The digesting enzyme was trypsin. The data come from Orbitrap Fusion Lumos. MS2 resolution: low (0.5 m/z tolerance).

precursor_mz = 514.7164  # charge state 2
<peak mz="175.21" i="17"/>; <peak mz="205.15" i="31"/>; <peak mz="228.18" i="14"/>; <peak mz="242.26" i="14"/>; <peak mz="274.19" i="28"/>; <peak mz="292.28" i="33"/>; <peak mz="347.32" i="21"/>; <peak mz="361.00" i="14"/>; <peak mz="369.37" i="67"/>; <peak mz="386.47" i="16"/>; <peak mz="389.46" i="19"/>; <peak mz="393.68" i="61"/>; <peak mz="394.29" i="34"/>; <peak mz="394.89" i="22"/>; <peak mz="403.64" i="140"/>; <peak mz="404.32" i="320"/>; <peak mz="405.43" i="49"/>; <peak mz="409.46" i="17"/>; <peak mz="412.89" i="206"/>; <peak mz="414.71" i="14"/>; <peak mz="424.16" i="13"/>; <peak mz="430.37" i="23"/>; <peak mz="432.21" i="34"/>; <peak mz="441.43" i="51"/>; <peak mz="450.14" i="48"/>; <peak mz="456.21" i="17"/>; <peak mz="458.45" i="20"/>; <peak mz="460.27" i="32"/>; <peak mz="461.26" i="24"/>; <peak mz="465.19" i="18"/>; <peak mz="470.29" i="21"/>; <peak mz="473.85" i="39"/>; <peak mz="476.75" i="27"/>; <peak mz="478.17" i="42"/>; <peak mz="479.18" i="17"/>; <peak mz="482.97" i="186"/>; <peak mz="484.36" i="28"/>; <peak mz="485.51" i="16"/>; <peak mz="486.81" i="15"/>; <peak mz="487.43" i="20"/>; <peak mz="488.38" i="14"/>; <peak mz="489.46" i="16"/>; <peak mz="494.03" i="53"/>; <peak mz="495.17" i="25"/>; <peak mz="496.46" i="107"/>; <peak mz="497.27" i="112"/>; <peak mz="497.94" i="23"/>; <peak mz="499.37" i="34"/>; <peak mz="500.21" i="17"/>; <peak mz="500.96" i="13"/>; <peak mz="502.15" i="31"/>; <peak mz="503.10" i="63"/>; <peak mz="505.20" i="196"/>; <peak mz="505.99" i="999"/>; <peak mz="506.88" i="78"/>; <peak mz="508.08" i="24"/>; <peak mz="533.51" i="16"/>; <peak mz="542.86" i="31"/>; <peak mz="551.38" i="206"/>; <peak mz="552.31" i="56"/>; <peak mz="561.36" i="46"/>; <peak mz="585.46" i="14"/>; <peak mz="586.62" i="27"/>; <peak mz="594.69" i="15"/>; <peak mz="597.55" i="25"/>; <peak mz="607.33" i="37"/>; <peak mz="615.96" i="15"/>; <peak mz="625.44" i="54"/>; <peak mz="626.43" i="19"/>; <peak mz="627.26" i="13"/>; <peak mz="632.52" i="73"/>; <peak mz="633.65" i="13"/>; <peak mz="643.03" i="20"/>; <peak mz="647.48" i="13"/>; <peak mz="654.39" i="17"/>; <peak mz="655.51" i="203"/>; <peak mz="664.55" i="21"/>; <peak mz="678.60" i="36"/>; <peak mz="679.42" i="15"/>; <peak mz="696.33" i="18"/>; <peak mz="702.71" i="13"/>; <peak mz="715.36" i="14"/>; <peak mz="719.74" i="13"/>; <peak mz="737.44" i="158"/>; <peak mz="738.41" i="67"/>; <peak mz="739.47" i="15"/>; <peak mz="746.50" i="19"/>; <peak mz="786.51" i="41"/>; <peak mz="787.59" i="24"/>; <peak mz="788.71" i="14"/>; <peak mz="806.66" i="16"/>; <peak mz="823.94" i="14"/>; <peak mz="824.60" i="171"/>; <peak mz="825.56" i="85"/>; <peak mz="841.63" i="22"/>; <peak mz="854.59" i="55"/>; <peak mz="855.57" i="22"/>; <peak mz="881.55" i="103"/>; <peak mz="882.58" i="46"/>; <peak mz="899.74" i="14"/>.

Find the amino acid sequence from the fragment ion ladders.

Taking the precursor at m/z 514.7164 with its charge of 2+, we get a neutral mass of 1027.418 Da.

y ladder (C-terminus first), start = water + proton (19.018):
y? 347.32: +328.30 = an unread stretch
y? 404.32: +57.00 = G
y? 551.38: +147.06 = perhaps F, or M(+15.99)
y? 737.44: +186.06 = W
y? 824.60: +87.16 = S
y? 881.55: +56.95 = G
The gap from the last y ion to the whole peptide (MH+) is 146.88, which corresponds to F

Starting from a proton (1.007), the b series reads from the N-terminus:
b? 292.28: +291.27 = a gap (could be K/Q + Y, in either order)
b? 625.44: +333.16 = a gap (could be F + W, or M(+15.99) + W, in either order)
b? 854.59: +229.15 = a gap (could be D + N, or K/Q + T, in either order)
Beyond the last b ion, up to the whole peptide (MH+, less water): 155.82 = R

Given the precursor mass, the b ion at 854.59 and the y ion at 347.32 break bonds that are 172.48 apart: a gap (could be A + T, or D + G, in either order)

So far the sequence reads FGSW[147.06 Da]G[172.48 Da]R, with masses in place of the unread parts.

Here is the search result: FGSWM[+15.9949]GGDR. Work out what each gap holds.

M[+15.9949] accounts for the 147.06 gap (calc. 147.035).
GD accounts for the 172.48 gap (calc. 172.048).
The peptide's calculated mass is 1027.418 Da.

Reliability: confident, 99%
Ions assigned: {"274.19": "b3-H2O", "292.28": "b3", "347.32": "y3", "404.32": "y4", "405.43": "y4 isotope", "412.89": "y7++", "460.27": "b4-H2O", "505.99": "prec-H2O++", "551.38": "y5", "552.31": "y5 isotope", "607.33": "b5-H2O", "625.44": "b5", "626.43": "b5 isotope", "737.44": "y6", "738.41": "y6 isotope", "824.60": "y7", "825.56": "y7 isotope", "854.59": "b8", "855.57": "b8 isotope", "881.55": "y8", "882.58": "y8 isotope"}